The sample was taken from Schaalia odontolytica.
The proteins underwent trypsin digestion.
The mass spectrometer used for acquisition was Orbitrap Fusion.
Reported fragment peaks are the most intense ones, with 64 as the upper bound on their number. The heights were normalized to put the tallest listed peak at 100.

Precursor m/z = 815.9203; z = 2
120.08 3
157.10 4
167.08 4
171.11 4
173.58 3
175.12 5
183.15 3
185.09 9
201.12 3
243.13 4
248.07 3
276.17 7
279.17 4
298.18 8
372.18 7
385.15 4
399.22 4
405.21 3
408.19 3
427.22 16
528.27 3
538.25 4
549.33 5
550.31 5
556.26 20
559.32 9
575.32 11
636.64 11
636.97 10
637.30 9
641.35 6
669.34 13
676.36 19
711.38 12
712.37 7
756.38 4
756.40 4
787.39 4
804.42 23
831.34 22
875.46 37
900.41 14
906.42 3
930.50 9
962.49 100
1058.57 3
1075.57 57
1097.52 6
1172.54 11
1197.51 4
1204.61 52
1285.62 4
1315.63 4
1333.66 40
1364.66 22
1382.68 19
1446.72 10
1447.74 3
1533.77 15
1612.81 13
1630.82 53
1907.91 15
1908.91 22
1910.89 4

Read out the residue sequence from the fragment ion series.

The 2+ precursor ion, m/z 815.9203, has neutral mass 1629.826 Da.

y series, read from the C-terminus, starting from water plus a proton (19.018):
y1 175.12: +156.10 = R
y2 276.17: +101.05 = T
y3 405.21: +129.04 = E
y5 575.32: +170.11 = possibly A + V, or G + L/I
y6 676.36: +101.04 = T
y7 804.42: +128.06 = Q
y8 875.46: +71.04 = A
y9 962.49: +87.03 = S
y10 1075.57: +113.08 = L/I
y11 1204.61: +129.04 = E
y12 1333.66: +129.05 = E
y14 1533.77: +200.11 = possibly L/I + S, or T + V
Going from the last y ion to the whole peptide (MH+): 97.06 = P

b ladder as read from the N-terminus, with a proton (1.007) as the base:
b2 185.09: +184.08 = possibly P + S
b3 298.18: +113.09 = L/I
b4 427.22: +129.04 = E
b5 556.26: +129.04 = E
b6 669.34: +113.08 = L/I
b7 756.38: +87.04 = S

Joining the ladders at b 185.09 and y 1533.77: 87.02 = S

Combined: PSLEELSAQT[170.11]ETR. These steps give only the mass of each gap. Read L as L or I.

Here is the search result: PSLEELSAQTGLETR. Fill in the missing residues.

GL weighs 170.106, for the gap of 170.11.
Its calculated mass is 1629.821 Da, and the precursor gives 1629.826.

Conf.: 99%
Marked peaks: a2+ (157.10), b2-H2O+ (167.08), int(GL) (171.11), y1+ (175.12), b2+ (185.09), int(SL) (201.12), int(LE) (243.13), y2+ (276.17), b3+ (298.18), int(LEE) (372.18), a4+ (399.22), y3+ (405.21), b4+ (427.22), a5+ (528.27), b5-H2O+ (538.25), b5+ (556.26), y5+ (575.32), a6+ (641.35), b6+ (669.34), y6+ (676.36), b7+ (756.38), y7-NH3+ (787.39), y7+ (804.42), y8+ (875.46), y9+ (962.49), y10+ (1075.57), y11+ (1204.61), y12-H2O+ (1315.63), y12+ (1333.66), y13+ (1446.72), y14+ (1533.77), p+ (1630.82)